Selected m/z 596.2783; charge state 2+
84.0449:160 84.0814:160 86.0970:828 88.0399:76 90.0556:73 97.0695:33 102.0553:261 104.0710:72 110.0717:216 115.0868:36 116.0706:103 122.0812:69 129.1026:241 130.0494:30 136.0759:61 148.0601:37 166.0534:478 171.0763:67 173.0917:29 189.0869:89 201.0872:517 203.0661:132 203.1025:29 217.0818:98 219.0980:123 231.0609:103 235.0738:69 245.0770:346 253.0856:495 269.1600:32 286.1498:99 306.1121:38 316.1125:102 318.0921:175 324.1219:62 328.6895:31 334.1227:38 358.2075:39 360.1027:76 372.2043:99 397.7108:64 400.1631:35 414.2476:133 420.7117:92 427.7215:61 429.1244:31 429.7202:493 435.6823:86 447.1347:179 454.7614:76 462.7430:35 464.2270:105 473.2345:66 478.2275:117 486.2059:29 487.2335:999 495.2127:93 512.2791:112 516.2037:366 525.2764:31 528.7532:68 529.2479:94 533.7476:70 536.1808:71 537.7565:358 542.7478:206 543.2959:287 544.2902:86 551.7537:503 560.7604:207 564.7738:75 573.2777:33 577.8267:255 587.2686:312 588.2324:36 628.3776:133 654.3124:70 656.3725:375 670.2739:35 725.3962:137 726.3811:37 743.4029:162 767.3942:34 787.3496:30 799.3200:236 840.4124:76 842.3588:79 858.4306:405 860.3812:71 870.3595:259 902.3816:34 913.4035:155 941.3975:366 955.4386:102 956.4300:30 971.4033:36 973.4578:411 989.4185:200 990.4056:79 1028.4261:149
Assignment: REKEISDDEA, almost certain, 99%
Modified residues: none
Molecular formula: C47H78N14O22
Share of listed intensity explained: 57%
Bond coverage: 8 of 9
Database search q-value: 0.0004
From protein: Heat shock protein HSP 90-beta (HSP90AB1, P08238)
Protein positions: 221-230
Species: Homo sapiens
Explained peaks: 487.2335 (b8 2+) | 86.0970 (immonium L/I) | 201.0872 (y2-H2O) | 551.7537 (b9 2+) | 429.7202 (b7 2+) | 973.4578 (b8) | 858.4306 (b7) | 656.3725 (b5) | 245.0770 (internal DE) | 587.2686 (parent-H2O 2+) | 543.2959 (b4) | 102.0553 (immonium E) | 542.7478 (b9-H2O 2+) | 447.1347 (internal SDDE) | 318.0921 (internal SDD) | 743.4029 (b6) | 84.0449 (immonium E-H2O) | 84.0814 (immonium K-NH3) | 725.3962 (b6-H2O) | 628.3776 (a5) | 414.2476 (b3) | 203.0661 (internal SD) | 219.0980 (y2) | 478.2275 (b8-H2O 2+) | 231.0609 (internal DD) | 955.4386 (b8-H2O) | 316.1125 (y3-H2O) | 286.1498 (b2) | 372.2043 (b6 2+) | 217.0818 (internal DE-CO) | 420.7117 (b7-H2O 2+) | 360.1027 (internal DDE) | 840.4124 (b7-H2O) | 88.0399 (immonium D) | 90.0556 (y1) | 536.1808 (y5) | 334.1227 (y3) | 726.3811 (b6-NH3) | 328.6895 (b5 2+) | 525.2764 (b4-H2O) | 956.4300 (b8-NH3)

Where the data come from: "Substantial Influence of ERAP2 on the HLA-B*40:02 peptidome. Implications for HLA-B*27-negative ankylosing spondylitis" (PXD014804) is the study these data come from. The sample originates from Homo sapiens. Conditions of this sample: strain: HMy2.C1R transfected with HLA-B*40:02; material: B lymphoblastoid cells; extract: HLA class I-bound peptides (W6/32 immunoaffinity, acid elution). Sample preparation did not include digestion with a protease. Instrument: Q Exactive; fragmentation: HCD.